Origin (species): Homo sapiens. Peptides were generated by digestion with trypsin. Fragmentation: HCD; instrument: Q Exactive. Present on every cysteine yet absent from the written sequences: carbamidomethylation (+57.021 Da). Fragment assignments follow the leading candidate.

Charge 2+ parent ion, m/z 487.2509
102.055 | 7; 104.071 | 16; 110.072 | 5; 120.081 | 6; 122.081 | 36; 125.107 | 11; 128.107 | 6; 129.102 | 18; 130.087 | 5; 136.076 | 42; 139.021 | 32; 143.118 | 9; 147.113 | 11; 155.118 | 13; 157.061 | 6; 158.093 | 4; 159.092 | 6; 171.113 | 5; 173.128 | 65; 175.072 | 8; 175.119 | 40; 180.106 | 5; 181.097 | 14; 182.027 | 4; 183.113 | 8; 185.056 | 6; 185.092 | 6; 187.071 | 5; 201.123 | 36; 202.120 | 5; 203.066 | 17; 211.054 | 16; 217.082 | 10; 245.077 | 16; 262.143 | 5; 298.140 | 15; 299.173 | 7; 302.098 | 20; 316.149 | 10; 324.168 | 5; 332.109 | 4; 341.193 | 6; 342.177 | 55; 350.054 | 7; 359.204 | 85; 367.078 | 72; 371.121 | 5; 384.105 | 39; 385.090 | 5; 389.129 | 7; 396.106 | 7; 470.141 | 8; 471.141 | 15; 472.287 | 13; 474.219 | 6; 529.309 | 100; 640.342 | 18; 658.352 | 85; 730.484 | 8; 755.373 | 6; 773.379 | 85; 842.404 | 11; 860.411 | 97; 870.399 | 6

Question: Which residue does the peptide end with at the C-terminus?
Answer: Arginine (R)

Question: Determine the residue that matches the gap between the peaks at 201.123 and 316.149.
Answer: It works out to 115.026, which fits aspartate (D) (residue mass 115.027).

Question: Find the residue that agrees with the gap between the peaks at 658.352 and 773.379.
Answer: That is a gap of 115.027, so it matches aspartate (D) (residue mass 115.027).

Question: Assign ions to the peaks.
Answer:
529.309	y5
860.411	y8
359.204	y3
658.352	y6
773.379	y7
173.128	a2
342.177	y3-NH3
175.119	y1
201.123	b2
302.098	internal DEG
640.342	y6-H2O
203.066	internal SD
245.077	internal DE
298.140	b3-H2O
472.287	y4
842.404	y8-H2O
217.082	internal DE-CO
316.149	b3
143.118	internal GL-CO
175.072	internal SD-CO
183.113	b2-H2O
389.129	internal SDEG
102.055	imm E
341.193	y3-H2O
185.056	internal SD-H2O
755.373	y7-H2O
185.092	internal PS
171.113	internal GL
187.071	internal EG
158.093	y1-NH3
332.109	internal SDE

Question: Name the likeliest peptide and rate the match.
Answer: LSDEGLPSR, probability 99%

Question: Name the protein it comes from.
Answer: Keratocan (KERA, O60938), residues 249 to 257.

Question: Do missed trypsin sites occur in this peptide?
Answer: No, none.